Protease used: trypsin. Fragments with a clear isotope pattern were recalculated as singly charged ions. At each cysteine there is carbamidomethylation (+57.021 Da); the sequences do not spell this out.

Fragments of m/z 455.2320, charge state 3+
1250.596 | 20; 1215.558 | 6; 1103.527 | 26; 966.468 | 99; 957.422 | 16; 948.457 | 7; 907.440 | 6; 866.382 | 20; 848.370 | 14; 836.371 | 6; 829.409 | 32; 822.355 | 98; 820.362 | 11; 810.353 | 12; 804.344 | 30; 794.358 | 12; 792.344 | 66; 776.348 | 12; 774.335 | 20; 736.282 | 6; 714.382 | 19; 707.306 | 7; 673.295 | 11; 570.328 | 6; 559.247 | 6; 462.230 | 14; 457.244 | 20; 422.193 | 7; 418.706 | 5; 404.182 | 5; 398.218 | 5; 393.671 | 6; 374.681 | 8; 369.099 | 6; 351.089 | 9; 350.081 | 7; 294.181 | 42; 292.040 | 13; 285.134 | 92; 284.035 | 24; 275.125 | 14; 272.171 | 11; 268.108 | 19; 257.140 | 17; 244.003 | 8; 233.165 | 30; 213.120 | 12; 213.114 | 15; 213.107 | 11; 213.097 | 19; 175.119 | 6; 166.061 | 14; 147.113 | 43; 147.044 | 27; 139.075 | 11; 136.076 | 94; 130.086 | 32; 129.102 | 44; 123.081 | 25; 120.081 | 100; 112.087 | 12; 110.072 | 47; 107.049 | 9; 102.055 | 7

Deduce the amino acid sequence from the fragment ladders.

Charge 3+ and m/z 455.2320 put the neutral mass of the precursor at 1362.674 Da.

With water plus a proton (19.018) as the starting point, the y ladder from the C-terminus reads:
y1 147.113: +128.095 = K
y2 294.181: +147.068 = F
y3 457.244: +163.063 = Y
y4 570.328: +113.084 = L/I
y6 714.382: +144.054 = a mass that would fit G + S
y7 829.409: +115.027 = perhaps D
y8 966.468: +137.059 = H
y9 1103.527: +137.059 = H
y10 1250.596: +147.069 = F
MH+ exceeds the last y ion by 113.09, corresponding to L/I

Stepping through the b ions from the N-terminus, beginning from a proton (1.007):
b? 398.218: +397.211 = residues not identified by this step
b? 794.358: +396.140 = residues not identified by this step
b? 907.440: +113.082 = L/I
Final b -> MH+ less water: 438.23 = residues not identified by this step

Putting the steps together: LFHH{115.027}{144.054}LYFK. This is not a full sequence. L is written for L/I.

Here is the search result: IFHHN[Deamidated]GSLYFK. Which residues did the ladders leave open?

Gap 115.027 -> N[Deamidated] (115.027)
Gap 144.054 -> GS (144.053)
The whole peptide comes to 1362.672 Da, against 1362.674 measured.

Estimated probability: 99%
Explained peaks:
110.072  immonium H
120.081  immonium F
129.102  y1-H2O
130.086  y1-NH3
136.076  immonium Y
147.113  y1
233.165  a2
257.140  int FH-CO
275.125  int HH
285.134  int FH
294.181  y2
398.218  b3
422.193  int FHH
457.244  y3
570.328  y4
714.382  y6
776.348  b7-H2O
794.358  b7
829.409  y7
907.440  b8
948.457  y8-H2O
966.468  y8
1103.527  y9
1250.596  y10